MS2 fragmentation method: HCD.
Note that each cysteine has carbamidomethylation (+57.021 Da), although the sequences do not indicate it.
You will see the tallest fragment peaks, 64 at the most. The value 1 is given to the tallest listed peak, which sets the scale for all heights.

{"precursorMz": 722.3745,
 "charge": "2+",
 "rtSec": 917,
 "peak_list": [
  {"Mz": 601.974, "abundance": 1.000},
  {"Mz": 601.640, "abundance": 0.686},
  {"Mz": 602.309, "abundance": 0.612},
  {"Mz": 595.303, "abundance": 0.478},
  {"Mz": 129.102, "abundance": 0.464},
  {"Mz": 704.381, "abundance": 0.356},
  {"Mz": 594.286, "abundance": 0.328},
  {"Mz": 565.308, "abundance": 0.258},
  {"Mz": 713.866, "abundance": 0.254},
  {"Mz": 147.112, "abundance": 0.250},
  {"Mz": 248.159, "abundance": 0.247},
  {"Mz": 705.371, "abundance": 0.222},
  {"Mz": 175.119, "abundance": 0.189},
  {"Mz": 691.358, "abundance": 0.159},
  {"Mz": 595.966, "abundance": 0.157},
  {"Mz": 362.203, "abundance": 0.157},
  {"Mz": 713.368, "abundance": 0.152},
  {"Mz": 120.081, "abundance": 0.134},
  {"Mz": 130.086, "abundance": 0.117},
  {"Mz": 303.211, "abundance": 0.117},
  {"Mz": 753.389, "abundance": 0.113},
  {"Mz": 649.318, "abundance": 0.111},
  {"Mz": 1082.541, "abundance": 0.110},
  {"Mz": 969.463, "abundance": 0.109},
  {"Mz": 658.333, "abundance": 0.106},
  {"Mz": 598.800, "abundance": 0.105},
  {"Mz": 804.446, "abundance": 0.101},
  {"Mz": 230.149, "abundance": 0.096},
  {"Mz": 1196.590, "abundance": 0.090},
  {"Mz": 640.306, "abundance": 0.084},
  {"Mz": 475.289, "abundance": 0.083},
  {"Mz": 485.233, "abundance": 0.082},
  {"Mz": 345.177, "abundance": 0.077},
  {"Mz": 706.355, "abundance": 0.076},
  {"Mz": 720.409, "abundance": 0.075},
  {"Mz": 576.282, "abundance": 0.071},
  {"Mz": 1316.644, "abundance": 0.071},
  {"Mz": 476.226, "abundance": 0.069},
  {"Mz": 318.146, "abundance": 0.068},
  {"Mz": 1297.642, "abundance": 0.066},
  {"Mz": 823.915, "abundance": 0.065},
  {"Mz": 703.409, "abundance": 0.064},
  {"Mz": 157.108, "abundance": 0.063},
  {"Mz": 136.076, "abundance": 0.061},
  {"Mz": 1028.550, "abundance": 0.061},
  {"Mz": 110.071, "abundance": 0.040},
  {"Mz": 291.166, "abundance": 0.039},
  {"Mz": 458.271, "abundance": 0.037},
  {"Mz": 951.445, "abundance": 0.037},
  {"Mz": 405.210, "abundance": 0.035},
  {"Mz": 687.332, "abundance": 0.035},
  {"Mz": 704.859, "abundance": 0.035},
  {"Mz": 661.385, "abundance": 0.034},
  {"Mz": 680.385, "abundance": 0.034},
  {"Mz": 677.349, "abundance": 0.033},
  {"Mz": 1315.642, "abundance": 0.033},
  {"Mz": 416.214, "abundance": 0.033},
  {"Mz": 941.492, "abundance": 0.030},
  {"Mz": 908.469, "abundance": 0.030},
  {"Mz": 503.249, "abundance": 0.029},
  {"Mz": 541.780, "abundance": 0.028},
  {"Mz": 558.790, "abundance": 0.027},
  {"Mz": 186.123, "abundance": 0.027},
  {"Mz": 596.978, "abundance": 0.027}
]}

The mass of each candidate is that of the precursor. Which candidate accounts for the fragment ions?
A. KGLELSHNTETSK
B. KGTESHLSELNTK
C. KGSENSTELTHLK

Selected: B, KGTESHLSELNTK. Matched b and y ions: 6 for A, 23 for B and 6 for C.

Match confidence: secure
Peaks accounted for: 110.071 imm(H) | 129.102 y1-H2O+ | 130.086 y1-NH3+ | 147.112 y1+ | 186.123 b2+ | 230.149 y2-H2O+ | 248.159 y2+ | 345.177 y3-NH3+ | 362.203 y3+ | 416.214 b4+ | 475.289 y4+ | 476.226 b9-H2O++ | 485.233 b9++ | 503.249 b5+ | 541.780 b10++ | 598.800 b11++ | 640.306 b6+ | 649.318 b12++ | 658.333 y12++ | 691.358 y6+ | 713.368 precursor-H2O++ | 713.866 precursor-NH3++ | 753.389 b7+ | 804.446 y7+ | 941.492 y8+ | 951.445 b9-H2O+ | 969.463 b9+ | 1028.550 y9+ | 1082.541 b10+ | 1196.590 b11+ | 1297.642 b12+ | 1315.642 y12+